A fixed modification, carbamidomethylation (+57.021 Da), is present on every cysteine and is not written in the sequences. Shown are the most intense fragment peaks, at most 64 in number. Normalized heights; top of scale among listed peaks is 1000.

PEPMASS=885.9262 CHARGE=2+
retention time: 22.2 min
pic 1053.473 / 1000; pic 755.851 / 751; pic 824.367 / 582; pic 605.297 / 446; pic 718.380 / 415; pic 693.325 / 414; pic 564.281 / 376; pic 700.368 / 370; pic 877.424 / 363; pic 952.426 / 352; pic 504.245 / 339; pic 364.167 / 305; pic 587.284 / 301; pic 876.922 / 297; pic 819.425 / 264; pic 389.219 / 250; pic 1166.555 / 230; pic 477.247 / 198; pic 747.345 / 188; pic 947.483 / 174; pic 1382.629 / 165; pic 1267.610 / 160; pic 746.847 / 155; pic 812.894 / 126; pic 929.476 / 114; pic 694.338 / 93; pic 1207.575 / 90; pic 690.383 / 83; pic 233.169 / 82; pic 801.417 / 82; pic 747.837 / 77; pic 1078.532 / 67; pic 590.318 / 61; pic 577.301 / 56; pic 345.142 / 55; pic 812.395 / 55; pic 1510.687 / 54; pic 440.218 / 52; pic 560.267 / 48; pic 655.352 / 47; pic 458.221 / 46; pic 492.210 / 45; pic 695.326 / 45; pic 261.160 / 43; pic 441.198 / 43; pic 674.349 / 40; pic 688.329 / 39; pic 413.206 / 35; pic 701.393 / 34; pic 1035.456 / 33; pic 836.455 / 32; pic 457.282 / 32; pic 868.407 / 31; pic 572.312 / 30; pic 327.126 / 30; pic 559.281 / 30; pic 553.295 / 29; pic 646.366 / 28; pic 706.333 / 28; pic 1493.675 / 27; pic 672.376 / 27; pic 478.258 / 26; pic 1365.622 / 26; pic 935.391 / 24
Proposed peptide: FIQDTITQMESLCGK - 99%
Modified residues: only the fixed ones; Formula: C75H123N19O26S2; Theoretical neutral mass: 1769.8328 Da; Bonds covered: 12 of 14; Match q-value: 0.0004; Neutral mass: 1769.838 Da
What each peak is:
- a2, 233.169
- b2, 261.160
- int QDT, 345.142
- y3, 364.167
- b3, 389.219
- y4, 477.247
- b4, 504.245
- y5, 564.281
- a5, 577.301
- b5-18, 587.284
- b5, 605.297
- a6, 690.383
- y6, 693.325
- b6-18, 700.368
- b6, 718.380
- y13-18^2, 746.847
- y13-17^2, 747.345
- y13^2, 755.851
- b7-18, 801.417
- y14^2, 812.395
- b7, 819.425
- y7, 824.367
- prec-18^2, 876.922
- prec-17^2, 877.424
- b8-18, 929.476
- y8-17, 935.391
- b8, 947.483
- y8, 952.426
- y9-18, 1035.456
- y9, 1053.473
- b9, 1078.532
- y10, 1166.555
- b10, 1207.575
- y11, 1267.610
- y12-17, 1365.622
- y12, 1382.629
- y13-17, 1493.675
- y13, 1510.687

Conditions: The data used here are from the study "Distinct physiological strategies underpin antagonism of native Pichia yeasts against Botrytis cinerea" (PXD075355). The study's record names Pichia kudriavzevii and Pichia kluyveri. Sample details: material: cells from culture; treatment: mono-culture. The digestion used trypsin. The mass spectrometer used for acquisition was timsTOF Pro.